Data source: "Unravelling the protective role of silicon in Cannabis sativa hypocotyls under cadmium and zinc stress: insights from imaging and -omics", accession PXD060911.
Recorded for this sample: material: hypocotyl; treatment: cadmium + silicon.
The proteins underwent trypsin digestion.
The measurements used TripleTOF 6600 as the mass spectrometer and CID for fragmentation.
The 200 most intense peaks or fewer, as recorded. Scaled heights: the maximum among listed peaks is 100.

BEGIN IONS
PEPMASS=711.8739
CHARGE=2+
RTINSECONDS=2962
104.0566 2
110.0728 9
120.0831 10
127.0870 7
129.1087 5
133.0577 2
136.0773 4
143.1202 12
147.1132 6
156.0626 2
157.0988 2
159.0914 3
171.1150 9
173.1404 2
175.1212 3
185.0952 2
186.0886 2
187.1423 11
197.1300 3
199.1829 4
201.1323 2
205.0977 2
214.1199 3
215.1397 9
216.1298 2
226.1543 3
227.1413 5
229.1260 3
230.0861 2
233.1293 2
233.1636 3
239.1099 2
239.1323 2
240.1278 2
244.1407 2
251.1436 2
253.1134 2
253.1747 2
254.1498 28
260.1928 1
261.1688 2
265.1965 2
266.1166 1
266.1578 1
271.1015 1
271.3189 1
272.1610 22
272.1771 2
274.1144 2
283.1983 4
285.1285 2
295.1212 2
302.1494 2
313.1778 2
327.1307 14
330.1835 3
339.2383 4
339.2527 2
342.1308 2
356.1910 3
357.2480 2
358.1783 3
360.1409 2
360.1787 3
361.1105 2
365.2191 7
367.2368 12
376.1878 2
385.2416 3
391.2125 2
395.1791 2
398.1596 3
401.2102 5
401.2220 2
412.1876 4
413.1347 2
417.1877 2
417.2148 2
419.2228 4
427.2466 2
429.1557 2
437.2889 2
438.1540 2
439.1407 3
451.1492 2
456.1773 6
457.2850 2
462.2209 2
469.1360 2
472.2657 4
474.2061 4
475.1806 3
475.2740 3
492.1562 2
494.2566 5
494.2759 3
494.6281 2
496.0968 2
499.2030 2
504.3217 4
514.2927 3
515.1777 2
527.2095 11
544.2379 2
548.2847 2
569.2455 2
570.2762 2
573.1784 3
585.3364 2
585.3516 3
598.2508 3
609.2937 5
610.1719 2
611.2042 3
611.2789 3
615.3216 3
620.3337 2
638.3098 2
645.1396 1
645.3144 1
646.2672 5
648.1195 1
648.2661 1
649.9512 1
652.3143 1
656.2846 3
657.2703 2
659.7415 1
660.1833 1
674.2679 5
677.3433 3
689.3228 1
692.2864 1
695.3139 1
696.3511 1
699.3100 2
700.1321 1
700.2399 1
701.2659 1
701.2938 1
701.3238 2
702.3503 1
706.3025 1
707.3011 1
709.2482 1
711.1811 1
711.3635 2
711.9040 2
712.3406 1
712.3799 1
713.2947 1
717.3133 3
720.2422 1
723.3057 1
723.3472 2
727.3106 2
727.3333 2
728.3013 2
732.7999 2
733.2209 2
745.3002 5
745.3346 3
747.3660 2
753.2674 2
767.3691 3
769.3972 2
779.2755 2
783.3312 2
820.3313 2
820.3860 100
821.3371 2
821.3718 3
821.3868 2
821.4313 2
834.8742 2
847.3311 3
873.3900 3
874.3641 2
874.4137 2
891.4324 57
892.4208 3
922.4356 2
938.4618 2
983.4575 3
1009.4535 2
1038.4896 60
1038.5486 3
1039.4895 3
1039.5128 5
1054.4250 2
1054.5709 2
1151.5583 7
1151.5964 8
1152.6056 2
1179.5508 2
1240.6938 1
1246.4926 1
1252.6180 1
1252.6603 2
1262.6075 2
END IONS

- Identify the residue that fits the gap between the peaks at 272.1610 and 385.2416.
  The spacing comes out at 113.0806. That corresponds to leucine or isoleucine (L/I), residue mass 113.0841.

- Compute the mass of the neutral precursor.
  Neutral mass = 2 × (m/z − 1.00728) = 1421.733 Da.

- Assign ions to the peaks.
  147.1132 y1 | 365.2191 y3 | 494.2566 y4 | 609.2937 y5 | 820.3860 y7 | 891.4324 y8 | 1038.4896 y9 | 1151.5583 y10 | 1252.6180 y11 | 171.1150 b2 | 272.1610 b3 | 385.2416 b4 | 706.3025 y6-NH3 | 254.1498 b3-H2O | 367.2368 b4-H2O | 514.2927 b5-H2O | 585.3364 b6-H2O | 143.1202 a2 | 357.2480 a4 | 197.1300 internal-LT-H2O | 215.1397 internal-LT | 327.1307 internal-PND | 527.2095 internal-PNDEA | 120.0831 imm F | 821.3868 y7 isotope | 1039.4895 y9 isotope

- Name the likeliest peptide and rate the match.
  1) GLTLFAPNDEAFK, probability 0.99

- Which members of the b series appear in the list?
  b2, b3 and b4.